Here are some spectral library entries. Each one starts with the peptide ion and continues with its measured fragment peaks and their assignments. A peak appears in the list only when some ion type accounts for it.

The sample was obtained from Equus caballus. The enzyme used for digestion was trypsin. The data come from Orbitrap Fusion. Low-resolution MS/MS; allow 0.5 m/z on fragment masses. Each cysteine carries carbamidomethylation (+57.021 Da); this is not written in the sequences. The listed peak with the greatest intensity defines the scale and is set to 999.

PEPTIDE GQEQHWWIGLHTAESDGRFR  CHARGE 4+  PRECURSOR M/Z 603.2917
268.3	999	y4^2+
449.4	169	y12^3+
588.4	309	y10^2+
657.0	272	y16^3+
673.5	506	y12^2+
742.6	387	y18^3+
938.7	882	b16^2+
952.5	88	b7
ID confidence: 99%